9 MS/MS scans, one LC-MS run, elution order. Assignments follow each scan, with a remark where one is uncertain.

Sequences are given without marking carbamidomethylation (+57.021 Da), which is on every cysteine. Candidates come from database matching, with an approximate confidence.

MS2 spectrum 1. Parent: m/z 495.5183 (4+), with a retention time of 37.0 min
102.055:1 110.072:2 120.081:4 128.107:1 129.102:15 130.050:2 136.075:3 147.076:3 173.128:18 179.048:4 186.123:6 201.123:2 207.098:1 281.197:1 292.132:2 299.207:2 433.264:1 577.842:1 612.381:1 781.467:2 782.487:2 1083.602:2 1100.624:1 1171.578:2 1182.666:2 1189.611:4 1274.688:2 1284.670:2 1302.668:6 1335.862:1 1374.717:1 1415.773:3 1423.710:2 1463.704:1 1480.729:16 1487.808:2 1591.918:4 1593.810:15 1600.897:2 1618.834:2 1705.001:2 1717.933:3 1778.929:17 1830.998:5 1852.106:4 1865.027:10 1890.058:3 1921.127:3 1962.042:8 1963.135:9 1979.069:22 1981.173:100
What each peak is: y(1) +C 179.05 | y(2) +L 292.13 | y(12) 1423.71 | y(13) +G 1480.73 | y(14) +I 1593.81 | y(16) +GK 1778.93 | b(2) +SI 201.12 | y(13)-NH3 1463.70 | a(2) 173.13 | IGK internal 299.21 | immonium Y 136.08
Candidates:
1. SIGKIGGAQNRNYSKLLC (highly likely, 90%)
Mods: only the fixed ones | Formula: C84H143N27O26S | Theoretical neutral mass: 1978.0418 Da

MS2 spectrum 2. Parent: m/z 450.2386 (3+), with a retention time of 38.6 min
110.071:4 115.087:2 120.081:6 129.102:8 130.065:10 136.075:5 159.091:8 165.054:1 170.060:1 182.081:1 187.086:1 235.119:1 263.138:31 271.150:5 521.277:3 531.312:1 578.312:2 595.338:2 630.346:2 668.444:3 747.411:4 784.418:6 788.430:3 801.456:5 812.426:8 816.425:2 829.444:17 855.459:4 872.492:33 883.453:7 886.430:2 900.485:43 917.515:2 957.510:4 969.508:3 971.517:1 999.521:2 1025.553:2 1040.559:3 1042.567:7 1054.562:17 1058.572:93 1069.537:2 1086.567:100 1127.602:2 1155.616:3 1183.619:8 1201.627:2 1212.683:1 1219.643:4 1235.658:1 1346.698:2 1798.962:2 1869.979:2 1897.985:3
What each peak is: y(2) +PF 263.14 | b(3) +GGR 271.15 | b(6) +PAR 595.34 | b(8) +PH 829.44 | b(9) +A 900.49 | b(10) +W 1086.57 | b(11) +P 1183.62 | b(6)-NH3 578.31 | b(8)-NH3 812.43 | b(9)-NH3 883.45 | b(10)-NH3 1069.54 | a(8) 801.46 | a(9) 872.49 | a(10) 1058.57 | a(11) 1155.62 | PH internal 235.12 | PARPHA internal 630.35 | immonium H 110.07 | immonium F 120.08 | immonium W 159.09
Candidates:
1. GGRPARPHAWPF (highly likely, 95%)
Mods: none | Formula: C63H89N21O13 | Theoretical neutral mass: 1347.6949 Da

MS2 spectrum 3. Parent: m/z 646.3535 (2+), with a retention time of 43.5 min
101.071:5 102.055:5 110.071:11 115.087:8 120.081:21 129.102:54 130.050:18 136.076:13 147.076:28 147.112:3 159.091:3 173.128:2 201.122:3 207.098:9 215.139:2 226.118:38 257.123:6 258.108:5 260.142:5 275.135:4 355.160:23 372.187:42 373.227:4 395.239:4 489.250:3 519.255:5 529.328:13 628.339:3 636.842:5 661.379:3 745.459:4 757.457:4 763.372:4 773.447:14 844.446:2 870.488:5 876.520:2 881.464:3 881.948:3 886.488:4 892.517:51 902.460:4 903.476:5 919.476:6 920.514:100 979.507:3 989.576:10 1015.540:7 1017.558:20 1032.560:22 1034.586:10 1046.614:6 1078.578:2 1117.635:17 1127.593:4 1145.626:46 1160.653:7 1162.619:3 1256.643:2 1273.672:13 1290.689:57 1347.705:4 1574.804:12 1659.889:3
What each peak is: y(1) +Q 147.08 | y(2) +Q 275.14 | y(3) +P 372.19 | y(4) +F 519.26 | y(6) +PF 763.37 | y(7) +R 919.48 | y(8) +I 1032.56 | y(9) +K 1160.65 | b(2) +MK 260.14 | b(3) +I 373.23 | b(4) +R 529.33 | b(6) +PF 773.45 | b(7) +F 920.51 | b(9) +PQ 1145.63 | y(1)-NH3 130.05 | y(2)-H2O 257.12 | y(2)-NH3 258.11 | y(3)-NH3 355.16 | y(8)-NH3 1015.54 | a(7) 892.52 | a(9) 1117.64 | PQ internal 226.12 | PFFP internal 489.25 | immonium Q 101.07 | immonium F 120.08
Candidates:
1. MKIRPFFPQQ (almost certain, 99%)
Mods: none | Formula: C61H94N16O13S | Theoretical neutral mass: 1290.6907 Da

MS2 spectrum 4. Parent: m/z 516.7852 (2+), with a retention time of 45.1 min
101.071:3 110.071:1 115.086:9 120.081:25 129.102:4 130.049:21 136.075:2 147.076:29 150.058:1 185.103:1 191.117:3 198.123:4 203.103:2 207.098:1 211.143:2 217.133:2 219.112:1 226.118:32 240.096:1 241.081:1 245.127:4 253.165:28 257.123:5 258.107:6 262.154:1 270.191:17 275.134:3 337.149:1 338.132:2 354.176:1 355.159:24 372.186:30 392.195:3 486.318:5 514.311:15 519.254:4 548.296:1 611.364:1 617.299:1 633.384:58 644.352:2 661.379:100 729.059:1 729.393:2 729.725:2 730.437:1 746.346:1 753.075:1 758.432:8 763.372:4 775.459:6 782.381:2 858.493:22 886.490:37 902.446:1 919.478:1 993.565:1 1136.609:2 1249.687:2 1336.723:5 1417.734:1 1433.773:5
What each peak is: y(1) +Q 147.08 | y(2) +Q 275.13 | y(3) +P 372.19 | y(4) +F 519.25 | y(6) +PF 763.37 | y(7) +R 919.48 | b(2) +IR 270.19 | b(4) +PF 514.31 | b(5) +F 661.38 | b(6) +P 758.43 | b(7) +Q 886.49 | y(1)-NH3 130.05 | y(2)-H2O 257.12 | y(2)-NH3 258.11 | y(3)-H2O 354.18 | y(3)-NH3 355.16 | y(6)-NH3 746.35 | y(7)-NH3 902.45 | b(2)-NH3 253.17 | b(5)-NH3 644.35 | a(4) 486.32 | a(5) 633.38 | a(6) 730.44 | a(7) 858.49 | PQ-CO internal 198.12 | PF-CO internal 217.13 | PQ internal 226.12 | PF internal 245.13 | PFF internal 392.20 | RPFF internal 548.30 | immonium Q 101.07 | immonium F 120.08
Candidates:
1. IRPFFPQQ (highly likely, 95%)
Mods: none | Formula: C50H73N13O11 | Theoretical neutral mass: 1031.5553 Da

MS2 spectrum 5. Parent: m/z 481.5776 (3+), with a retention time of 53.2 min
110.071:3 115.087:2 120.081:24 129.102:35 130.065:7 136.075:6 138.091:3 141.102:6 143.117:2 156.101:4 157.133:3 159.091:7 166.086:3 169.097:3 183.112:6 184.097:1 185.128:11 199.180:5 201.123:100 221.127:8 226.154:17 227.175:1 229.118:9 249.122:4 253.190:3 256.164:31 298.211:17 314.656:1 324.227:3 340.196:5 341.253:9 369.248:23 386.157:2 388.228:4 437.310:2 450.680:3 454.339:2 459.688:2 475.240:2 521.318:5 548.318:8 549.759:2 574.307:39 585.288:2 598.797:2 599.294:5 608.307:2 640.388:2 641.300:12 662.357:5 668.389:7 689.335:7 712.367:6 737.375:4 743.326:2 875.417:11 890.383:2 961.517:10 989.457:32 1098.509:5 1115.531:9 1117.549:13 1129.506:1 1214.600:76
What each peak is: y(3) +RNV 388.23 | y(4) +W 574.31 | y(5) +D 689.34 | y(6) +W 875.42 | y(7) +N 989.46 | y(8) +K 1117.55 | y(9) +P 1214.60 | b(2) +DL 229.12 | y(9)-H2O++ 598.80 | y(9)-NH3++ 599.29 | a(2) 201.12 | PK internal 226.15 | PKN internal 340.20 | PKNWD internal 641.30 | immonium W 159.09
Candidates:
1. DLPKNWDWRNV (almost certain, 99%)
Mods: none | Formula: C66H95N19O18 | Theoretical neutral mass: 1441.7102 Da

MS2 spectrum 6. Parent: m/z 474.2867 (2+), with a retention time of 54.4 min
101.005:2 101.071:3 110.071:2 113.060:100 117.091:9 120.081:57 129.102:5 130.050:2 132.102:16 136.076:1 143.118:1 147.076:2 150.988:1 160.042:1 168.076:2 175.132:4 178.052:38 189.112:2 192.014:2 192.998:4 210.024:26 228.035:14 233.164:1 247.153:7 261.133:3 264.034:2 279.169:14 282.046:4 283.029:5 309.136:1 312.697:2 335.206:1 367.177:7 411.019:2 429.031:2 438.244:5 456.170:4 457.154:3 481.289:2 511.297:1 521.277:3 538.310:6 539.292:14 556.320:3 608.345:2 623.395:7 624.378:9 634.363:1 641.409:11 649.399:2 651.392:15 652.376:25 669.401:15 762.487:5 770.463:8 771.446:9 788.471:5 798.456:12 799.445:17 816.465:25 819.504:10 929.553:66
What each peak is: y(1) +L 132.10 | y(2) +F 279.17 | y(5) +RTL 649.40 | y(6) +L 762.49 | y(7) +G 819.50 | b(5) 556.32 | b(6) +L 669.40 | b(6)++ 335.21 | b(7) +F 816.47 | b(2)-H2O 168.08 | b(4)-NH3 438.24 | b(5)-H2O 538.31 | b(5)-NH3 539.29 | b(6)-H2O 651.39 | b(6)-NH3 652.38 | b(7)-H2O 798.46 | b(7)-NH3 799.45 | a(1) 101.07 | a(6) 641.41 | a(7) 788.47 | immonium F 120.08
Candidates:
1. QGLRTLFL (almost certain, 98%)
Mods: none | Formula: C44H74N12O11 | Theoretical neutral mass: 946.5600 Da

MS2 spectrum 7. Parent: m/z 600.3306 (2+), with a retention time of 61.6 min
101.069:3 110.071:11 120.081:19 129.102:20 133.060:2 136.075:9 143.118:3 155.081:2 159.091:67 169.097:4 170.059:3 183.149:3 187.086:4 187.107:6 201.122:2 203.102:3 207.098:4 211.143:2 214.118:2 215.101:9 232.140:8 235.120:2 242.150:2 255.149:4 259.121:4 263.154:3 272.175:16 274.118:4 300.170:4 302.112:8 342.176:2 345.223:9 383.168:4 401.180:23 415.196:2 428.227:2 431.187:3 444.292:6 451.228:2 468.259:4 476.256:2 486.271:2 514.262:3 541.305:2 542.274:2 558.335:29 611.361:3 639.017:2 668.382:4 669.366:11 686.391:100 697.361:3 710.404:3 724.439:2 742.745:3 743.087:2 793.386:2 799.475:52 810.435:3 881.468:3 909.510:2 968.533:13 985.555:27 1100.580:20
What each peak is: y(2) +RG 232.14 | y(3) +L 345.22 | y(4) +V 444.29 | y(5) +N 558.34 | y(6) +Q 686.39 | y(7) +I 799.48 | y(8) +W 985.56 | y(9) +D 1100.58 | b(2) +VD 215.10 | b(3) +W 401.18 | b(4) +I 514.26 | y(5)-NH3 541.31 | y(6)-NH3 669.37 | b(3)-H2O 383.17 | a(2) 187.11 | a(4) 486.27 | NV internal 214.12 | IQ internal 242.15 | WI-CO internal 272.18 | DW-CO internal 274.12 | WI internal 300.17 | DW internal 302.11 | QNV internal 342.18 | DWI internal 415.20 | WIQ internal 428.23 | WIQN internal 542.27 | immonium Q 101.07 | immonium W 159.09
Candidates:
1. VDWIQNVLRG (almost certain, 99%)
Mods: none | Formula: C54H86N16O15 | Theoretical neutral mass: 1198.6459 Da

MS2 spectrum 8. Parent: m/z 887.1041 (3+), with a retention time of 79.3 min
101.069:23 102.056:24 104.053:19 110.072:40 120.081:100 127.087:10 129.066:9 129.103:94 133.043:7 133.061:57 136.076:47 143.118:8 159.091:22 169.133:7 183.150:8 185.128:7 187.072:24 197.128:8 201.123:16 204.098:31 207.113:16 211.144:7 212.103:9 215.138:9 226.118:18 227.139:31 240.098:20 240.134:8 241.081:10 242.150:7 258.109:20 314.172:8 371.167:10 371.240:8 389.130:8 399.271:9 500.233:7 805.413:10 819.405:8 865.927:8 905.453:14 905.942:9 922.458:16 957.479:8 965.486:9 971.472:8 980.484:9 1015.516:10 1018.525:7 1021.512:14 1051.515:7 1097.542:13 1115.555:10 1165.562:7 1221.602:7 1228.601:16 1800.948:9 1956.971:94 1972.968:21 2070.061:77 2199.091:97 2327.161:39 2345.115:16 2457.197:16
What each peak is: y(1) +N 133.06 | y(2) +A 204.10 | b(2) +[+42.0106]-AL 227.14 | b(3) +S 314.17 | b(5) +DA 500.23 | b(16)++ 905.45 | b(17) +F 1956.97 | b(18) +I 2070.06 | b(19) +E 2199.09 | b(20) +Q 2327.16 | b(21)++ +E 1228.60 | y(2)-NH3 187.07 | LS internal 201.12 | EQ-H2O internal 240.10 | QI internal 242.15 | EQ internal 258.11 | SDAD internal 389.13 | immonium E 102.06 | immonium M 104.05 | immonium H 110.07 | immonium F 120.08
Candidates:
1. [+42.0106]-ALSDADVQKQIKHMMAFIEQEAN (highly likely, 90%)
Mods: acetylation on the N-terminus | Formula: C114H183N31O38S2 | Theoretical neutral mass: 2658.2782 Da

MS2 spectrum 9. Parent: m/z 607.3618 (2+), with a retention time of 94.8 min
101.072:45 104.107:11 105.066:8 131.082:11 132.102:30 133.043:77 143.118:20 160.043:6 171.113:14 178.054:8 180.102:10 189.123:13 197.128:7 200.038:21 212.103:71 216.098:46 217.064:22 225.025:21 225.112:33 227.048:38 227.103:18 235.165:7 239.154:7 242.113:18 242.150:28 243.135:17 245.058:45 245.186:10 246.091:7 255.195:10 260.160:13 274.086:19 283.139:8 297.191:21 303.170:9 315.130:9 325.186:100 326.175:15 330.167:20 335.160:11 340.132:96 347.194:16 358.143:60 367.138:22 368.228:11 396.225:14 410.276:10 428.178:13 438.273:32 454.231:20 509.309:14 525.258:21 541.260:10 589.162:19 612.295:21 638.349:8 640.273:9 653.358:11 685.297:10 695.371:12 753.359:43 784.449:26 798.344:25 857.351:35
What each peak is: y(1) +L 132.10 | y(2) +L 245.19 | b(3) +ALG 242.15 | b(5) +VP 438.27 | b(8) +GTG 653.36 | a(5) 410.28
Candidates:
1. ALGVPGTGKSTLL (less likely, 25%)
2. PNLIRRFQGL (less likely, 25%)
Another sequence also explains some of the peaks.

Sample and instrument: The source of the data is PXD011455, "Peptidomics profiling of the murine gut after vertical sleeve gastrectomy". The sample was sourced from Mus musculus. Sample conditions: extract: 80% acetonitrile supernatant, HLB solid phase extraction, reduced and alkylated peptides. Data were acquired on peptides that had not been treated with a protease. For these measurements the instrument was Q Exactive.